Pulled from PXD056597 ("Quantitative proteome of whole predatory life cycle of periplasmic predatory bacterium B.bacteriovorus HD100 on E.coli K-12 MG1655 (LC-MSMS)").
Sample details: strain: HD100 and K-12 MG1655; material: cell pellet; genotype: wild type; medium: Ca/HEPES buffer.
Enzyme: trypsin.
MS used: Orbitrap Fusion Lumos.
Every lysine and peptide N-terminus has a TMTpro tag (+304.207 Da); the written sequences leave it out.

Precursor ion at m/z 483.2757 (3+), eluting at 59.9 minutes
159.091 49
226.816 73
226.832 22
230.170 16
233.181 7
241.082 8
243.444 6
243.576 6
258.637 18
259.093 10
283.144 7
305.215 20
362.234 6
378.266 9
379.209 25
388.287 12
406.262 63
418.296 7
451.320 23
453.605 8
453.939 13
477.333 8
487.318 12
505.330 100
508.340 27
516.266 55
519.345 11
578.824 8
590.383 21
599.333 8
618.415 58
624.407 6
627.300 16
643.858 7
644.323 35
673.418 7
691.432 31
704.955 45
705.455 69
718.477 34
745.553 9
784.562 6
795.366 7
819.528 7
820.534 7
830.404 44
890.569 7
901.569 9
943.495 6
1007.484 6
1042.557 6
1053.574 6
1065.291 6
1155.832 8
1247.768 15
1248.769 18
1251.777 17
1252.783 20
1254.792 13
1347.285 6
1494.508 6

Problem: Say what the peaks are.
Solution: imm. W at 159.091 | y4 2+ at 258.637 | whole tag at 305.215 | a1 at 378.266 | y3 at 379.209 | b1 at 406.262 | a2 at 477.333 | b2-H2O at 487.318 | b2 at 505.330 | y4 at 516.266 | b3 at 618.415 | y5-NH3 at 627.300 | y5 at 644.323 | y6 at 830.404 | y7 at 943.495 | y8 at 1042.557

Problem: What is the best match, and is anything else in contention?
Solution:
1) TVIWQHGFR: 99%